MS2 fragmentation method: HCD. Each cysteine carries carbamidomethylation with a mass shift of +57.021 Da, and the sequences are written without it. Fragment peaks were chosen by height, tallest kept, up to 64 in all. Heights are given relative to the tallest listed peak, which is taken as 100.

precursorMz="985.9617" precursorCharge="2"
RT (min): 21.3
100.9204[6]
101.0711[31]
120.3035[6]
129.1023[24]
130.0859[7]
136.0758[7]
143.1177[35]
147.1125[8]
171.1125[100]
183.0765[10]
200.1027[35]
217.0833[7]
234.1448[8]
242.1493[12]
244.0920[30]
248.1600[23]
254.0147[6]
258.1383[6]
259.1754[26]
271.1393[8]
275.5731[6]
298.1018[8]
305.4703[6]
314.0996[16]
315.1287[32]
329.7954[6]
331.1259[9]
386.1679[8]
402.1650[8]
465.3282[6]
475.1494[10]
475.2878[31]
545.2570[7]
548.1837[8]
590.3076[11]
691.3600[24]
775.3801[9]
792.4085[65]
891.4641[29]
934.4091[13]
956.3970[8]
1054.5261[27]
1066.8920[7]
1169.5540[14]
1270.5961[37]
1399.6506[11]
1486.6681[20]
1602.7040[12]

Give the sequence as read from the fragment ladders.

The precursor ion at m/z 985.9617 carries charge 2+, so its neutral mass is 1969.909 Da.

y series, C-terminal end first, starting from the mass of water plus a proton (19.018):
y1 147.1125: +128.0947 = K
y2 248.1600: +101.0475 = T
y4 475.2878: +227.1278 = a mass that would fit A + R, or L/I + N, or Q + V
y5 590.3076: +115.0198 = D
y6 691.3600: +101.0524 = T
y7 792.4085: +101.0485 = T
y8 891.4641: +99.0556 = V
y9 1054.5261: +163.0620 = Y
y10 1169.5540: +115.0279 = D
y11 1270.5961: +101.0421 = T
y12 1399.6506: +129.0545 = E
y13 1486.6681: +87.0175 = S
Spacing between the final y ion and MH+: 484.25 = an unread stretch

b series, read from the N-terminus, starting from a proton (1.007):
b2 171.1125: +170.1052 = a mass that would fit A + V, or G + L/I
b3 242.1493: +71.0368 = A

Joining the ladders at b 242.1493 and y 1486.6681: 243.11 = a mass that would fit D + K, or G + W

Putting the steps together: <gap 170.1052>A<gap 243.11>SETDYVTTD<gap 227.1278>TK. This is not a full sequence.

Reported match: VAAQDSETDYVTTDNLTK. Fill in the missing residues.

170.1052 = VA (calculated 170.106)
243.11 = QD (calculated 243.086)
227.1278 = NL (calculated 227.127)
Its calculated mass is 1969.912 Da, and the precursor gives 1969.909.

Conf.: 0.99
Identified fragments:
Q immonium: 101.0711
y1-H2O: 129.1023
y1-NH3: 130.0859
Y immonium: 136.0758
a2: 143.1177
y1: 147.1125
b2: 171.1125
int. AQ: 200.1027
b3: 242.1493
int. QD: 244.0920
y2: 248.1600
int. AAQ: 271.1393
int. AQD: 315.1287
int. QDS: 331.1259
int. AAQD: 386.1679
y4: 475.2878
y5: 590.3076
y6: 691.3600
y7-NH3: 775.3801
y7: 792.4085
y8: 891.4641
y9: 1054.5261
y10: 1169.5540
y11: 1270.5961
y12: 1399.6506
y13: 1486.6681